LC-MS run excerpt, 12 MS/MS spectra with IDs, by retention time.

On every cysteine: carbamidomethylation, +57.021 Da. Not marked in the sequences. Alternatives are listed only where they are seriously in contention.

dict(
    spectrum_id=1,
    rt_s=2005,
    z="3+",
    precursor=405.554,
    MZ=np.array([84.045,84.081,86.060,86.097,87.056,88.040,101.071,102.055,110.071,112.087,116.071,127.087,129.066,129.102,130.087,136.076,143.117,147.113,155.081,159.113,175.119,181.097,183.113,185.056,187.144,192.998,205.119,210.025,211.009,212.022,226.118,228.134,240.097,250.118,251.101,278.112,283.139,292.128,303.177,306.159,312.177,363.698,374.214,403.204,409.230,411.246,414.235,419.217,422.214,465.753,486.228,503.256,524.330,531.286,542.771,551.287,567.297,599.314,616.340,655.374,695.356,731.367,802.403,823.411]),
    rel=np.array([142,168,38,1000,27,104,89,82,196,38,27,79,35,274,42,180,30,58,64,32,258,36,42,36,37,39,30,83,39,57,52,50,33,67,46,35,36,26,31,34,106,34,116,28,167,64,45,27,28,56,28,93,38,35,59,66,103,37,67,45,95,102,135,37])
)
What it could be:
  IGNKADLEAQR	0.99
Elemental formula: C50H87N17O18
Identified fragments:
175.119	y_1+ +R
303.177	y_2+ +Q
374.214	y_3+ +A
503.256	y_4+ +E
616.340	y_5+ +L
731.367	y_6+ +D
802.403	y_7+ +A
465.753	y_8++ +K
551.287	y_10++ +GN
599.314	b_6+
486.228	y_4-NH3+
542.771	y_10-NH3++
143.117	a_2+
84.045	immonium E-H2O
84.081	immonium K-NH3
86.097	immonium L/I
87.056	immonium N
88.040	immonium D
101.071	immonium Q
102.055	immonium E
112.087	immonium R-NH3

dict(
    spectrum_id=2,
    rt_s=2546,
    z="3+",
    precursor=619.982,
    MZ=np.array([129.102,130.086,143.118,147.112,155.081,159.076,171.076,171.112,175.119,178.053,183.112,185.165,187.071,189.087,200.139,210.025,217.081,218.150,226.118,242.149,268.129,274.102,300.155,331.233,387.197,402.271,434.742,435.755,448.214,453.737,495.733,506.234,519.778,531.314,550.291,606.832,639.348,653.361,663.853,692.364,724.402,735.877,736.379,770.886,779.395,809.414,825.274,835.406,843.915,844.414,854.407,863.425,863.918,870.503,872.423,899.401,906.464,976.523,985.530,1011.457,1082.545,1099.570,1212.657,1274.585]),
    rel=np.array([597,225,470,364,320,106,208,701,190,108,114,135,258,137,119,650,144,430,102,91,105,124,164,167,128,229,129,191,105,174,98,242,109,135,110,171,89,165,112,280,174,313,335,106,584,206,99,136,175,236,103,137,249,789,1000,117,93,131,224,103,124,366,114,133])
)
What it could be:
  IGESSGNLNDPNKEALAK picked at isotope +1	0.90
Elemental formula: C77H129N23O30
Identified fragments:
147.112	y_1+ +K
218.150	y_2+ +A
331.233	y_3+ +L
402.271	y_4+ +A
531.314	y_5+ +E
870.503	y_8+ +PNK
435.755	y_8++
985.530	y_9+ +D
1099.570	y_10+ +N
550.291	y_10++
1212.657	y_11+ +L
606.832	y_11++
663.853	y_12++ +N
692.364	y_13++ +G
735.877	y_14++ +S
779.395	y_15++ +S
843.915	y_16++ +E
171.112	b_2+ +IG
300.155	b_3+ +E
129.102	y_1-H2O+
130.086	y_1-NH3+
200.139	y_2-H2O+
1082.545	y_10-NH3+
770.886	y_15-NH3++
835.406	y_16-NH3++
863.425	y_17-H2O++
863.918	y_17-NH3++
854.407	b_9-H2O+
143.118	a_2+
159.076	internal GE-CO
187.071	internal GE
189.087	internal ES-CO
217.081	internal ES
274.102	internal GES
653.361	internal PNKEAL
736.379	y_14++ iso1
844.414	y_16++ iso1

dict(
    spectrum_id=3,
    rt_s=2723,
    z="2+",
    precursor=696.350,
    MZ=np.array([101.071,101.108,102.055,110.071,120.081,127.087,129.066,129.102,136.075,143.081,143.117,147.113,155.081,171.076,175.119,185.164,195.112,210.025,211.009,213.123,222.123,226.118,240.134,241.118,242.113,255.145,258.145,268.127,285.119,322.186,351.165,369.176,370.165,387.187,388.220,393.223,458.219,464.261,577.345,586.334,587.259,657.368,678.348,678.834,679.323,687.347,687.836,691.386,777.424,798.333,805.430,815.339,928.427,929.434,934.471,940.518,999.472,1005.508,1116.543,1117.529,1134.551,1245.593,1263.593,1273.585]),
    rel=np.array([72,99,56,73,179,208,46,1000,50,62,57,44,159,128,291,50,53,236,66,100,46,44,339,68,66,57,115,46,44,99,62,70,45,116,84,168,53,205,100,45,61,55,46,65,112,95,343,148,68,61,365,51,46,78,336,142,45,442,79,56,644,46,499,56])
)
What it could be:
  KEEAENNLAAFR	0.99
Elemental formula: C59H94N18O21
Identified fragments:
175.119	y_1+ +R
322.186	y_2+ +F
393.223	y_3+ +A
464.261	y_4+ +A
577.345	y_5+ +L
691.386	y_6+ +N
805.430	y_7+ +N
934.471	y_8+ +E
1005.508	y_9+ +A
1134.551	y_10+ +E
1263.593	y_11+ +E
258.145	b_2+ +KE
387.187	b_3+ +E
458.219	b_4+ +A
928.427	b_8+
999.472	b_9+ +A
1116.543	y_10-H2O+
1117.529	y_10-NH3+
1245.593	y_11-H2O+
240.134	b_2-H2O+
241.118	b_2-NH3+
369.176	b_3-H2O+
101.108	a_1+
687.347	prec-H2O++
687.836	prec-NH3++
143.081	internal AA
102.055	immonium E
120.081	immonium F

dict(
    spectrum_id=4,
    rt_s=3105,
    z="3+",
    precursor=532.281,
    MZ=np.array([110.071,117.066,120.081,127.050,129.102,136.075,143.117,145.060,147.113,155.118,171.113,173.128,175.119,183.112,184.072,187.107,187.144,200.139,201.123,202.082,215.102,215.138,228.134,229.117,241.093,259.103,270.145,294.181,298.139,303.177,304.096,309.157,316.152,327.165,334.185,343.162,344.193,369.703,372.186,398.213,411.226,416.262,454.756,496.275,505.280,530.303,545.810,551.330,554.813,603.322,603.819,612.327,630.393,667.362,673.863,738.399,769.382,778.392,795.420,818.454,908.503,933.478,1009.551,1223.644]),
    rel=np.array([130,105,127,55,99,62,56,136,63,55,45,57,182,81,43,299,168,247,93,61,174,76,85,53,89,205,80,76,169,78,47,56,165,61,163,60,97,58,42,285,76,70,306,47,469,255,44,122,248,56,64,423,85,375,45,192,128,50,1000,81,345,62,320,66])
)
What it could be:
  GSNIN[+0.9840]VTLGAHNIQR	0.99
Elemental formula: C66H111N23O23
Identified fragments:
175.119	y_1+ +R
303.177	y_2+ +Q
416.262	y_3+ +I
530.303	y_4+ +N
667.362	y_5+ +H
334.185	y_5++
738.399	y_6+ +A
369.703	y_6++
795.420	y_7+ +G
398.213	y_7++
908.503	y_8+ +L
454.756	y_8++
1009.551	y_9+ +T
505.280	y_9++
554.813	y_10++ +V
1223.644	y_11+ +N[+0.9840]
612.327	y_11++
145.060	b_2+ +GS
259.103	b_3+ +N
372.186	b_4+ +I
778.392	y_7-NH3+
496.275	y_9-H2O++
545.810	y_10-H2O++
603.322	y_11-H2O++
603.819	y_11-NH3++
127.050	b_2-H2O+
241.093	b_3-H2O+
117.066	a_2+
344.193	a_4+
143.117	internal LG-CO
171.113	internal LG
173.128	internal VT-CO
183.112	internal VT-H2O
184.072	internal SN-H2O
187.107	internal N[+0.9840]V-CO
187.144	internal TL-CO
200.139	internal NI-CO
201.123	internal VT
202.082	internal SN
215.102	internal N[+0.9840]V
215.138	internal TL
228.134	internal NI
229.117	internal IN[+0.9840]
298.139	internal N[+0.9840]VT-H2O
316.152	internal N[+0.9840]VT
343.162	internal NIN[+0.9840]
110.071	immonium H

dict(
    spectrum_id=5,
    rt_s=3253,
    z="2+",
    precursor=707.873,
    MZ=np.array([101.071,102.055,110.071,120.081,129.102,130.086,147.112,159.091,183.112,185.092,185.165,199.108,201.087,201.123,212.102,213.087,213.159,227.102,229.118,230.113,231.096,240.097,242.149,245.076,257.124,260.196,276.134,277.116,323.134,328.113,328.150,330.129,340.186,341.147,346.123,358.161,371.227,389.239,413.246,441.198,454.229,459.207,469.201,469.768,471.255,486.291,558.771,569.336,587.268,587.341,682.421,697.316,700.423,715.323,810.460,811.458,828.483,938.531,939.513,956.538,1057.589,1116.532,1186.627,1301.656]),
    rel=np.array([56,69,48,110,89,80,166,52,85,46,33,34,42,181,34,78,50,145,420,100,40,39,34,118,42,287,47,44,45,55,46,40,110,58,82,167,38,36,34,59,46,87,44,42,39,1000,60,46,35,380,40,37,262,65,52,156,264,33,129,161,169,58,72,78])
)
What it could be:
  LN[+0.9840]ETQQLTPEIK	0.99
Elemental formula: C61H103N15O23
Identified fragments:
147.112	y_1+ +K
260.196	y_2+ +I
389.239	y_3+ +E
486.291	y_4+ +P
587.341	y_5+ +T
700.423	y_6+ +L
828.483	y_7+ +Q
956.538	y_8+ +Q
1057.589	y_9+ +T
1186.627	y_10+ +E
1301.656	y_11+ +N[+0.9840]
229.118	b_2+ +LN[+0.9840]
358.161	b_3+ +E
459.207	b_4+ +T
587.268	b_5+ +Q
715.323	b_6+ +Q
129.102	y_1-H2O+
130.086	y_1-NH3+
371.227	y_3-H2O+
811.458	y_7-NH3+
938.531	y_8-H2O+
939.513	y_8-NH3+
469.768	y_8-H2O++
441.198	b_4-H2O+
697.316	b_6-H2O+
201.123	a_2+
199.108	internal TP
212.102	internal TQ-H2O
213.087	internal ET-H2O
227.102	internal PE
230.113	internal TQ
231.096	internal ET
242.149	internal QL
245.076	internal N[+0.9840]E
257.124	internal QQ
328.113	internal N[+0.9840]ET-H2O
328.150	internal TPE
340.186	internal PEI
346.123	internal N[+0.9840]ET
471.255	internal TQQL
101.071	immonium Q
102.055	immonium E

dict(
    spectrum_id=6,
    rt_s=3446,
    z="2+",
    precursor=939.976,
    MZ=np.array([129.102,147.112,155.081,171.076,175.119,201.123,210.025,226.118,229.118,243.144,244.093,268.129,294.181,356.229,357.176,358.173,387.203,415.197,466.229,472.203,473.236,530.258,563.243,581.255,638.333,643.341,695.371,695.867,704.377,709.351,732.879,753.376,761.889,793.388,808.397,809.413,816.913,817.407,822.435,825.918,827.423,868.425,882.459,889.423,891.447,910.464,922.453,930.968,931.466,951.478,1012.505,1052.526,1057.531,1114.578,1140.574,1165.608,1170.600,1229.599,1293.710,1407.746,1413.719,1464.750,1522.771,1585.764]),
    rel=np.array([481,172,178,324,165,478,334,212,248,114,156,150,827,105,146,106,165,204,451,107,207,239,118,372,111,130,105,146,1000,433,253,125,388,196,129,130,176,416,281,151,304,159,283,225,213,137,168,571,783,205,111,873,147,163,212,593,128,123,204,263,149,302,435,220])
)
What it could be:
  DLQN[+0.9840]NKITEIKDGDFK	0.99
Elemental formula: C81H131N21O30
Identified fragments:
147.112	y_1+ +K
294.181	y_2+ +F
466.229	y_4+ +GD
581.255	y_5+ +D
709.351	y_6+ +K
822.435	y_7+ +I
951.478	y_8+ +E
1052.526	y_9+ +T
1165.608	y_10+ +I
1293.710	y_11+ +K
1407.746	y_12+ +N
704.377	y_12++
1522.771	y_13+ +N[+0.9840]
761.889	y_13++
825.918	y_14++ +Q
882.459	y_15++ +L
229.118	b_2+ +DL
357.176	b_3+ +Q
472.203	b_4+ +N[+0.9840]
827.423	b_7+ +NKI
1170.600	b_10+ +TEI
1413.719	b_12+ +KD
1585.764	b_14+ +GD
793.388	b_14++
129.102	y_1-H2O+
563.243	y_5-H2O+
695.371	y_12-H2O++
695.867	y_12-NH3++
753.376	y_13-NH3++
816.913	y_14-H2O++
817.407	y_14-NH3++
809.413	b_7-H2O+
910.464	b_8-H2O+
201.123	a_2+
930.968	prec-H2O++
931.466	prec-NH3++
243.144	internal NK
244.093	internal QN[+0.9840]
356.229	internal NKI
358.173	internal N[+0.9840]NK

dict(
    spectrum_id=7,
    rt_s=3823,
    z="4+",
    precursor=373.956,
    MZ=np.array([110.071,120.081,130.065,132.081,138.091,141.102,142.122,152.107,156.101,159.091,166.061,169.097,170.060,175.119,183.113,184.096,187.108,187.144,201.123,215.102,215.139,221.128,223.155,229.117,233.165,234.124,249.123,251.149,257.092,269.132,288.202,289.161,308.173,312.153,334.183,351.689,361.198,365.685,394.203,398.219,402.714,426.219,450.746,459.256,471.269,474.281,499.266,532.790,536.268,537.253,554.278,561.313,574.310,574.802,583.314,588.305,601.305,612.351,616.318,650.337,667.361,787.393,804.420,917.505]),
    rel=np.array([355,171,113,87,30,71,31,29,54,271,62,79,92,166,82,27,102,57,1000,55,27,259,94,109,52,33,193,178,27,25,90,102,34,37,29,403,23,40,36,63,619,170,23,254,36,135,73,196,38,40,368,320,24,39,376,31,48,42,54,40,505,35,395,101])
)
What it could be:
  VN[+0.9840]LTFIHLQHNR	0.99
Elemental formula: C67H105N21O18
Identified fragments:
175.119	y_1+ +R
289.161	y_2+ +N
426.219	y_3+ +H
554.278	y_4+ +Q
667.361	y_5+ +L
334.183	y_5++
804.420	y_6+ +H
402.714	y_6++
917.505	y_7+ +I
459.256	y_7++
532.790	y_8++ +F
583.314	y_9++ +T
215.102	b_2+ +VN[+0.9840]
536.268	y_4-H2O+
537.253	y_4-NH3+
269.132	y_4-NH3++
650.337	y_5-NH3+
787.393	y_6-NH3+
394.203	y_6-NH3++
450.746	y_7-NH3++
574.310	y_9-H2O++
574.802	y_9-NH3++
187.108	a_2+
187.144	internal LT-CO
201.123	internal N[+0.9840]L-CO
215.139	internal LT
221.128	internal TF-CO
223.155	internal IH-CO
229.117	internal N[+0.9840]L
249.123	internal TF
251.149	internal IH
398.219	internal FIH
499.266	internal TFIH
110.071	immonium H
120.081	immonium F

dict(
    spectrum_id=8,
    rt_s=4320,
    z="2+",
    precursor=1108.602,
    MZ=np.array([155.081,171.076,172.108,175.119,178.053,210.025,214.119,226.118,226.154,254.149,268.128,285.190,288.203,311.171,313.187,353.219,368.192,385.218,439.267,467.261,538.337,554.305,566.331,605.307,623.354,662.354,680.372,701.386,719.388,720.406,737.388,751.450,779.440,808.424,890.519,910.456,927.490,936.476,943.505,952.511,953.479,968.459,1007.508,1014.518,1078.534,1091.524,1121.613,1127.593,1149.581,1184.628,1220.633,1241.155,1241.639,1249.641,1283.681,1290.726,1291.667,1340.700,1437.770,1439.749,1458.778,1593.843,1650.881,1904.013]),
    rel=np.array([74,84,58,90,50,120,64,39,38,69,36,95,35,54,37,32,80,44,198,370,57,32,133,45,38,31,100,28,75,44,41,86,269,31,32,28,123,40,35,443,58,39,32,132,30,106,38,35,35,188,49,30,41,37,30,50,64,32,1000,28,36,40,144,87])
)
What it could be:
  VGGVPGVGGVPGVGISPEAQAAAAAK	0.99
Elemental formula: C97H162N28O31
Identified fragments:
701.386	y_8+
927.490	y_10+ +PE
1014.518	y_11+ +S
1127.593	y_12+ +I
1184.628	y_13+ +G
1283.681	y_14+ +V
1340.700	y_15+ +G
1437.770	y_16+ +P
719.388	y_16++
1593.843	y_18+ +GV
1650.881	y_19+ +G
1904.013	y_22+ +PGV
952.511	y_22++
214.119	b_3+ +VGG
313.187	b_4+ +V
467.261	b_6+ +PG
566.331	b_7+ +V
623.354	b_8+ +G
680.372	b_9+ +G
779.440	b_10+ +V
910.456	y_10-NH3+
943.505	y_22-H2O++
662.354	b_9-H2O+
285.190	a_4+
439.267	a_6+
538.337	a_7+
751.450	a_10+
155.081	internal PG
254.149	internal GVP
311.171	internal GGVP
353.219	internal VPGV
368.192	internal PGVGG

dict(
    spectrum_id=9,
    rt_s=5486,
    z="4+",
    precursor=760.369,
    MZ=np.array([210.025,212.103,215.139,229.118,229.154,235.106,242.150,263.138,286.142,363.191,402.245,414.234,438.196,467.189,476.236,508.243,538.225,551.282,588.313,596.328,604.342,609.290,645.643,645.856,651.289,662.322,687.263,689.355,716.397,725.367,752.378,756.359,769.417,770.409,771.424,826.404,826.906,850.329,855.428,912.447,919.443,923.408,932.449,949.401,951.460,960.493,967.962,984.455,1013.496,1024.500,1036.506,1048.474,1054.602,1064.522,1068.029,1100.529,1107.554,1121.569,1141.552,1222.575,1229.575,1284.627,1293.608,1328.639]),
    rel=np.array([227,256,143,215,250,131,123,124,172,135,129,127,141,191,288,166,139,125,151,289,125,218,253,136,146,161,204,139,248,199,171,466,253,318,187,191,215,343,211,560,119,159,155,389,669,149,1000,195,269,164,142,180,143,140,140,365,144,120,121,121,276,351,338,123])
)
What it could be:
  GPMSVGLDFSLPGMEHVYGIPEHADNLR	0.90
Elemental formula: C134H204N36O41S2
Identified fragments:
402.245	y_3+ +NLR
588.313	y_5+ +AD
725.367	y_6+ +H
363.191	y_6++
951.460	y_8+ +PE
476.236	y_8++
1121.569	y_10+ +GI
1284.627	y_11+ +Y
919.443	y_16++
967.962	y_17++ +P
645.643	y_17+++
1024.500	y_18++ +L
1068.029	y_19++ +S
1141.552	y_20++ +F
286.142	y_5-NH3++
752.378	y_13-NH3++
651.289	internal PGMEHV

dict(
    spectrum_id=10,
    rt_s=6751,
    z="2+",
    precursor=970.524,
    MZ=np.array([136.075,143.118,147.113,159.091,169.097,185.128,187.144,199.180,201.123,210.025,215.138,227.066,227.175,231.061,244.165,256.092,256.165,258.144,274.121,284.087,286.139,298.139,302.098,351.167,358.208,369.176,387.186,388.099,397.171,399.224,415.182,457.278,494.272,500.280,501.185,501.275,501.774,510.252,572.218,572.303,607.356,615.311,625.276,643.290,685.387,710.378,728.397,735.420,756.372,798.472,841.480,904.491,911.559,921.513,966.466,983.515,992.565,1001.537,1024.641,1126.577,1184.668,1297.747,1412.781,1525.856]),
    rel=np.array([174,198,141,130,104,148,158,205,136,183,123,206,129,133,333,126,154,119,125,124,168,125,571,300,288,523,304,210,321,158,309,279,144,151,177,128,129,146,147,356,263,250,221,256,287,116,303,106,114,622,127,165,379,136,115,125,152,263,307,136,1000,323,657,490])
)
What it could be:
  EDGILDICLILLDVNPK	0.99
Elemental formula: C86H146N20O28S
Identified fragments:
147.113	y_1+ +K
244.165	y_2+ +P
358.208	y_3+ +N
457.278	y_4+ +V
572.303	y_5+ +D
685.387	y_6+ +L
798.472	y_7+ +L
911.559	y_8+ +I
1024.641	y_9+ +L
1184.668	y_10+ +C
1297.747	y_11+ +I
1412.781	y_12+ +D
1525.856	y_13+ +L
302.098	b_3+ +EDG
415.182	b_4+ +I
643.290	b_6+ +LD
756.372	b_7+ +I
227.066	b_2-H2O+
284.087	b_3-H2O+
397.171	b_4-H2O+
510.252	b_5-H2O+
625.276	b_6-H2O+
387.186	a_4+
199.180	internal IL-CO
227.175	internal IL
274.121	internal IC
286.139	internal DGI
399.224	internal DGIL

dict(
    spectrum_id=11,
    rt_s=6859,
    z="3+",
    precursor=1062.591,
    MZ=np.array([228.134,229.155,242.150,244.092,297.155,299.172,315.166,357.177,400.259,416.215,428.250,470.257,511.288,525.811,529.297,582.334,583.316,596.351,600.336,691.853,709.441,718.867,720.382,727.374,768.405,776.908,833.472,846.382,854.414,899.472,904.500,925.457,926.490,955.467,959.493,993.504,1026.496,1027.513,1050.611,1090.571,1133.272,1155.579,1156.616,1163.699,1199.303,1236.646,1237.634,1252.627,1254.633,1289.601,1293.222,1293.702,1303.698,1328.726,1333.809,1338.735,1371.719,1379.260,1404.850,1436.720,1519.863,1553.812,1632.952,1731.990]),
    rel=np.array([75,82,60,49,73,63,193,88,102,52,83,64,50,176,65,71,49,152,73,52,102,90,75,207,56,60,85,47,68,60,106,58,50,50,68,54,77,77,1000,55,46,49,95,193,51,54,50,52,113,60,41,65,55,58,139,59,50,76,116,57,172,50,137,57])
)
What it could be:
  LSNITAGNQQQVQAVIDAGLIPMIIHQLAK picked at isotope +1	0.90
Elemental formula: C140H238N40O42S
Identified fragments:
596.351	y_5+
709.441	y_6+ +I
1050.611	y_9+ +PMI
525.811	y_9++
1163.699	y_10+ +I
1333.809	y_12+ +GL
1404.850	y_13+ +A
1519.863	y_14+ +D
1632.952	y_15+ +I
1731.990	y_16+ +V
1293.222	y_24++
1328.726	y_25++ +A
1379.260	y_26++ +T
315.166	b_3+ +LSN
428.250	b_4+ +I
529.297	b_5+ +T
600.336	b_6+ +A
899.472	b_9+ +GNQ
1027.513	b_10+ +Q
1155.579	b_11+ +Q
1254.633	b_12+ +V
297.155	b_3-H2O+
511.288	b_5-H2O+
582.334	b_6-H2O+
583.316	b_6-NH3+
1236.646	b_12-H2O+
1237.634	b_12-NH3+
1436.720	b_14-NH3+
400.259	a_4+
228.134	internal NI
242.150	internal QL
244.092	internal DAG
299.172	internal VQA
357.177	internal IDAG
416.215	internal SNIT
720.382	internal PMIIHQ

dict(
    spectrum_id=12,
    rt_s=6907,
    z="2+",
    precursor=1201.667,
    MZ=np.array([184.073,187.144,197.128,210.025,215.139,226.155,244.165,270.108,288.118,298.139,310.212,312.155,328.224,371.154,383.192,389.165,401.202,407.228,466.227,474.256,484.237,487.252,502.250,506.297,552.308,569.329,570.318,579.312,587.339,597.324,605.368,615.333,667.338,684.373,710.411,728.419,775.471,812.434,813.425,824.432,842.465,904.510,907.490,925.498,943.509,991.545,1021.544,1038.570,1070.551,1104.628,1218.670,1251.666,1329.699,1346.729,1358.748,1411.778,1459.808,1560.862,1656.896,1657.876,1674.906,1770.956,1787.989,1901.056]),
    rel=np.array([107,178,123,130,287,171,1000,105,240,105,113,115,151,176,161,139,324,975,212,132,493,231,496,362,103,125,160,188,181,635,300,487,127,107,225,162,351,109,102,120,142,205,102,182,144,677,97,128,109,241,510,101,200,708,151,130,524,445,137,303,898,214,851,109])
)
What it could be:
  LTADTILNTLQNISEGLVVYPK	0.99
Elemental formula: C108H180N26O35
Identified fragments:
244.165	y_2+ +PK
407.228	y_3+ +Y
506.297	y_4+ +V
605.368	y_5+ +V
775.471	y_7+ +GL
904.510	y_8+ +E
991.545	y_9+ +S
1104.628	y_10+ +I
1218.670	y_11+ +N
1346.729	y_12+ +Q
1459.808	y_13+ +L
1560.862	y_14+ +T
1674.906	y_15+ +N
1787.989	y_16+ +L
1901.056	y_17+ +I
215.139	b_2+ +LT
401.202	b_4+ +AD
502.250	b_5+ +T
615.333	b_6+ +I
728.419	b_7+ +L
842.465	b_8+ +N
943.509	b_9+ +T
1411.778	b_13+
226.155	y_2-H2O+
1329.699	y_12-NH3+
1656.896	y_15-H2O+
1657.876	y_15-NH3+
1770.956	y_16-NH3+
197.128	b_2-H2O+
383.192	b_4-H2O+
484.237	b_5-H2O+
597.324	b_6-H2O+
710.411	b_7-H2O+
925.498	b_9-H2O+
187.144	a_2+
474.256	a_5+
587.339	a_6+
270.108	internal TAD-H2O
288.118	internal TAD
310.212	internal TIL-H2O
328.224	internal TIL
389.165	internal TADT

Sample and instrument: The analysed material came from Homo sapiens. Experimental condition: material: lung tissue; clinical group: adjacent non-malignant lung tissue; method: nanoLC-MS/MS, Q Exactive Plus, data-dependent, label-free. Fragment ions were generated by HCD.